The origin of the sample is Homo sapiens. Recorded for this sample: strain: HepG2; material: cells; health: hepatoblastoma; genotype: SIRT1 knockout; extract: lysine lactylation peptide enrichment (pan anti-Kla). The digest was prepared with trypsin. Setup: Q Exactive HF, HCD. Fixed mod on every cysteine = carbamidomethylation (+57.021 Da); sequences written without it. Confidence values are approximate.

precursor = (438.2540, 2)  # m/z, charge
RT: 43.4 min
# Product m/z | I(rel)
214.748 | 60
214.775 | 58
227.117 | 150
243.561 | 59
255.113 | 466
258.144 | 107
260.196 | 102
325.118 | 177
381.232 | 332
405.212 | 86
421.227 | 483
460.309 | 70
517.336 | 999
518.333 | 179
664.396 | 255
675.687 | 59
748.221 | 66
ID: NPFGK(+72.02)LK
Posterior probability: 85%
Mods: lactylation on K5 | Calculated mass: 874.4913 Da | From protein: Rab11 family-interacting protein 1 (RAB11FIP1, Q6WKZ4) | Residues: 168-174 | Order not fixed by the main ion series: L6-K7
Annotation: 258.144: int(GK(+72.02)), 260.196: y2, 381.232: y6²⁺, 405.212: int(FGK(+72.02)), 460.309: y3, 517.336: y4, 664.396: y5